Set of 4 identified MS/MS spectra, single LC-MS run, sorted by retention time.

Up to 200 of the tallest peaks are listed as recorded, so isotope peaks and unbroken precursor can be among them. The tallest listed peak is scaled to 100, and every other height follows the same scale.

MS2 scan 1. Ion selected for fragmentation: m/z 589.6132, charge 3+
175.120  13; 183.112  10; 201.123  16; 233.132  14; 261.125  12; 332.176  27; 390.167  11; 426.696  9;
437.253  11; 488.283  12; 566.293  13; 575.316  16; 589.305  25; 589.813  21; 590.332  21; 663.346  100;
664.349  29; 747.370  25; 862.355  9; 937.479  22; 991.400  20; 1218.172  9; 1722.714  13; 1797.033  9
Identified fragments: 175.120 [y1 +R], 437.253 [y3 +YV], 566.293 [y4 +E], 663.346 [y5 +P], 332.176 [y5(2+)], 862.355 [b7], 991.400 [b8 +E], 390.167 [int. PEY], 664.349 [y5 13C]
Leading candidate: NKDEVM[Oxidation]EELPEYVR
Confidence: good, 90%
Theoretical neutral mass: 1765.8193 Da
Explained intensity: 50%
Source protein: Lon protease (lon, O66605)
Measured neutral mass: 1765.818 Da

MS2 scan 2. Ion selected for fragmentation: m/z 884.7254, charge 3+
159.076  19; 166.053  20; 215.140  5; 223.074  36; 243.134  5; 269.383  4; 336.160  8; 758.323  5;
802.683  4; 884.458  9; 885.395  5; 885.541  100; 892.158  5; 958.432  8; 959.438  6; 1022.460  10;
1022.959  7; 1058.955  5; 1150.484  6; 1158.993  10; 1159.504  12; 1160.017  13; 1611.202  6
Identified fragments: 166.053 [y1 +M[Oxidation]], 223.074 [y2 +G], 336.160 [y3 +L], 243.134 [b2 +LE], 758.323 [b6], 958.432 [b16(2+)], 1022.460 [b17(2+) +Q], 159.076 [y2-CH4SO], 1150.484 [b20-NH3(2+)], 215.140 [a2], 1022.959 [b17(2+) 13C]
Leading candidate: LEEEEQIKEGHTFTDEQASDLGM[Oxidation]
Confidence: good, 90%
Theoretical neutral mass: 2651.1545 Da
Explained intensity: 42%
Source protein: Succinyl-CoA ligase beta subunit (sucC1, O67330)
Measured neutral mass: 2651.154 Da

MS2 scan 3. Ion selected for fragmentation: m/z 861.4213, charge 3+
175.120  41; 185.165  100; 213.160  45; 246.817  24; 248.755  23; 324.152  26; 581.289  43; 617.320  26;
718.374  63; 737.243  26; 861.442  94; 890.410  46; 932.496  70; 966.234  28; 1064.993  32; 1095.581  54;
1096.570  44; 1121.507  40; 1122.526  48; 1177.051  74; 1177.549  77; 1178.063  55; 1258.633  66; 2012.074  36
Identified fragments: 175.120 [y1 +R], 617.320 [y5], 718.374 [y6 +T], 932.496 [y8 +TL], 1095.581 [y9 +Y], 1258.633 [y10 +Y], 1121.507 [y18(2+)], 213.160 [b2 +IV], 581.289 [b10(2+)], 1177.051 [y19-NH3(2+)], 185.165 [a2], 1177.549 [y19-NH3(2+) 13C]
Leading candidate: IVQTEQHTSHYYYTLTVDLDR
Confidence: good, 90%
Theoretical neutral mass: 2581.2449 Da
Explained intensity: 59%
Source protein: Uncharacterized protein (aq_374, O66697)
Measured neutral mass: 2581.242 Da

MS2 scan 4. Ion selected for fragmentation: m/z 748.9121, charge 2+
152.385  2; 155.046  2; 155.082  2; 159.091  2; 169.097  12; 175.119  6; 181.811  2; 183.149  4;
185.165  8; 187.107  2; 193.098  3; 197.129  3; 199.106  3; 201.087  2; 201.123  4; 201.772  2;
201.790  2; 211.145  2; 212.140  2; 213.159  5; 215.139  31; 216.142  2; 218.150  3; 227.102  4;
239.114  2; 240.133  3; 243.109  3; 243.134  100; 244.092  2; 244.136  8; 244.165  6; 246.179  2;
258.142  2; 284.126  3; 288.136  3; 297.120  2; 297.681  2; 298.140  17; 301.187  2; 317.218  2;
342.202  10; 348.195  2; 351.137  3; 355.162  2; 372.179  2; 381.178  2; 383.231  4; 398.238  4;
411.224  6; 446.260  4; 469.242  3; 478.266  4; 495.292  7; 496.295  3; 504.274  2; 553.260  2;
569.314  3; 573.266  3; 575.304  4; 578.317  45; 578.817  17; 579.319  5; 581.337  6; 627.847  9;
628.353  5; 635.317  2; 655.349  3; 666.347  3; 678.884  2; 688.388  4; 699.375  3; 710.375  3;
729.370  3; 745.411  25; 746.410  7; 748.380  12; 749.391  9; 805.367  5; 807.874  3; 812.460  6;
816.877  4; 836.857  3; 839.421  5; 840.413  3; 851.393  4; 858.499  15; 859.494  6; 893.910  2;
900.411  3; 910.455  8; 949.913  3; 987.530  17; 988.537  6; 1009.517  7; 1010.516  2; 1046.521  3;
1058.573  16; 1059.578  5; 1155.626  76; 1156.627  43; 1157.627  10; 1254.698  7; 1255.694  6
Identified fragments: 246.179 [y2 +VK], 317.218 [y3 +A], 446.260 [y4 +E], 575.304 [y5 +E], 688.388 [y6 +L], 745.411 [y7 +G], 858.499 [y8 +L], 987.530 [y9 +E], 1058.573 [y10 +A], 1155.626 [y11 +P], 578.317 [y11(2+)], 1254.698 [y12 +V], 627.847 [y12(2+)], 243.134 [b2 +LE], 342.202 [b3 +V], 569.314 [y11-H2O(2+)], 215.139 [a2], 169.097 [int. PA], 197.129 [int. VP], 201.087 [int. AE], 298.140 [int. PAE], 372.179 [int. LEE], 411.224 [int. PAEL], 216.142 [a2 13C], 244.136 [b2 13C], 578.817 [y11(2+) 13C], 579.319 [y11(2+) 13C2], 628.353 [y12(2+) 13C], 746.410 [y7 13C], 988.537 [y9 13C], 1059.578 [y10 13C], 1156.627 [y11 13C], 1157.627 [y11 13C2], 1255.694 [y12 13C]
Leading candidate: LEVPAELGLEEAVK
Confidence: firm, 99%
Theoretical neutral mass: 1495.8134 Da
Explained intensity: 68%
Source protein: NurA domain-containing protein (aq_977, O67105)
Measured neutral mass: 1495.810 Da

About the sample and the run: Sample organism: Aquifex aeolicus. Proteolytic enzyme: trypsin. Mass spectrometer: Q Exactive. Fragmentation method: HCD.